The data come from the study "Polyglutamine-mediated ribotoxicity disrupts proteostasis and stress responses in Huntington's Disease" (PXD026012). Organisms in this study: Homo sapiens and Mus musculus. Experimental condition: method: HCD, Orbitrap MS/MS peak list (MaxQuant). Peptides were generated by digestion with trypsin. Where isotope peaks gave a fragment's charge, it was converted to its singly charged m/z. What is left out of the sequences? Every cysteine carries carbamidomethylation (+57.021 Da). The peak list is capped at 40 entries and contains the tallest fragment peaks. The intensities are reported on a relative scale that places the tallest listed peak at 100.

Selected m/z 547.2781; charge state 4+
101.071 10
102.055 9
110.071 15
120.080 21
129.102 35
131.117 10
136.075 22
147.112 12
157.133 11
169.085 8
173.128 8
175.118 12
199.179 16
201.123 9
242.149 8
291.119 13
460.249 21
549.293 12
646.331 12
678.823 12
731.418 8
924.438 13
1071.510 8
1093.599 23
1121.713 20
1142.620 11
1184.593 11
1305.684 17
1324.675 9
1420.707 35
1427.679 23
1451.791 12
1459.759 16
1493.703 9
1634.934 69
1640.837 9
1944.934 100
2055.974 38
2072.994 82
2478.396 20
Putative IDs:
- LQFRDVAGDIFHQQCK[Crotonyl]R [medium, 75%]
Measured neutral mass: 2185.083 Da
Peak assignments:
101.071: immonium Q
110.071: immonium H
120.080: immonium F
175.118: y1+
242.149: b2+
549.293: b10-H2O++
678.823: y10++
924.438: y6+
1071.510: y7+
1184.593: y8+
1427.679: y11+
1944.934: y15+
2055.974: y16-NH3+
2072.994: y16+